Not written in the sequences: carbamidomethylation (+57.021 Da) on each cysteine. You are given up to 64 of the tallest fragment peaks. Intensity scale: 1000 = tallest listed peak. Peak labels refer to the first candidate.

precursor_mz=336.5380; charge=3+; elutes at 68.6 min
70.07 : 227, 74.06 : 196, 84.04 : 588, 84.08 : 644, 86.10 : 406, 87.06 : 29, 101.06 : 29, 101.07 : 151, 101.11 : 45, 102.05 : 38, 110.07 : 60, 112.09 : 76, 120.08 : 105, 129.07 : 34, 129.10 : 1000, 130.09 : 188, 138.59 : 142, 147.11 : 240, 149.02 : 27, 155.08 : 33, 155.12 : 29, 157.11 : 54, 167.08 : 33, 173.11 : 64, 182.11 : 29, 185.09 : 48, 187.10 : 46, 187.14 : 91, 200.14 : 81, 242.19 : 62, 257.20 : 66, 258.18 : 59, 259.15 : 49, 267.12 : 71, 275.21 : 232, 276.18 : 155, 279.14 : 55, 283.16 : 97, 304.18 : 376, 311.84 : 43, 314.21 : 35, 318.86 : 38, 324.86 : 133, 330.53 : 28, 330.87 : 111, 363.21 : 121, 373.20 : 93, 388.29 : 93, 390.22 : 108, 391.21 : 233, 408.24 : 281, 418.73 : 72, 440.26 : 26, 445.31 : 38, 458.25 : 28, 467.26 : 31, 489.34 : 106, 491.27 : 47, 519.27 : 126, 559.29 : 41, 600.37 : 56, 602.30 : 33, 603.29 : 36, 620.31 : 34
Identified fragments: y1 +K = 147.11; y1^2+ = 74.06; y2 +K = 275.21; y3 +I = 388.29; y4 +T = 489.34; b2 +RF = 304.18; b3 +S = 391.21; b4 +Q = 519.27; b5 +T = 620.31; y1-H2O = 129.10; y1-NH3 = 130.09; y2-H2O = 257.20; y2-NH3 = 258.18; y5-NH3 = 600.37; b3-H2O = 373.20; b3-H2O^2+ = 187.10; b5-H2O = 602.30; b5-NH3 = 603.29; a2 = 276.18; a3 = 363.21; a4 = 491.27; parent-H2O^3+ = 330.53; parent-NH3^3+ = 330.87; imm Q-NH3 = 84.04; imm K-NH3 = 84.08; imm L/I = 86.10; imm Q = 101.07; imm K = 101.11; imm R-NH3 = 112.09; imm F = 120.08
Call: RFSQTIKK (very strong)
Modified residues: none
Precursor mass error: -0.2 ppm
Explained intensity: 72%
Bonds covered: 6 of 7
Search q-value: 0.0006
Source protein: Bifunctional enzyme IspD/IspF (ispDF, O25664)
Protein positions: 48-55
Protein's organism: Helicobacter pylori

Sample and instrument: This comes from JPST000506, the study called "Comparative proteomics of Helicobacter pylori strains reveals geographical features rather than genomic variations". Recorded for this sample: organism: Helicobacter pylori. Peptides were produced with trypsin as the protease.